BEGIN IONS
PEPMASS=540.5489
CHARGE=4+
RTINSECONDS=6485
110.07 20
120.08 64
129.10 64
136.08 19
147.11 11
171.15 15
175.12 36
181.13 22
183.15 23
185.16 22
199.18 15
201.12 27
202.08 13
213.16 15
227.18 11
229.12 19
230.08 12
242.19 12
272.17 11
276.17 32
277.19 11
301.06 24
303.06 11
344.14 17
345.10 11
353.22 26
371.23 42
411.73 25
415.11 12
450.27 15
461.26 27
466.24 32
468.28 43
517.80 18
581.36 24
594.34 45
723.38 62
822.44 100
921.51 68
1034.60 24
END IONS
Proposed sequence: KLEPISNDDLLVVEKYQR (0.99)
Modifications: none
Calculated monoisotopic mass: 2158.1634 Da
Error: +1.4 ppm
Share of listed intensity explained: 71%
Bond coverage: 11 of 17
Species: Homo sapiens
Precursor neutral mass: 2158.166 Da
Order not shown by the fragments: K1-L2, S6-L10, Y16-Q17
Peaks accounted for:
* 136.08 = immonium Y
* 175.12 = y1
* 185.16 = int LV-CO
* 199.18 = int LL-CO
* 201.12 = int IS
* 202.08 = int SN
* 213.16 = int LV
* 227.18 = int LL
* 229.12 = int DL
* 230.08 = int ND
* 242.19 = b2
* 344.14 = int DDL
* 345.10 = int NDD
* 353.22 = b3-H2O
* 371.23 = b3
* 411.73 = y6^2
* 450.27 = b4-H2O
* 461.26 = y7^2
* 466.24 = y3
* 468.28 = b4
* 517.80 = y8^2
* 581.36 = b5
* 594.34 = y4
* 723.38 = y5
* 822.44 = y6
* 921.51 = y7
* 1034.60 = y8

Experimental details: Source species: Homo sapiens. The protease here was trypsin. How were the ions fragmented? By HCD.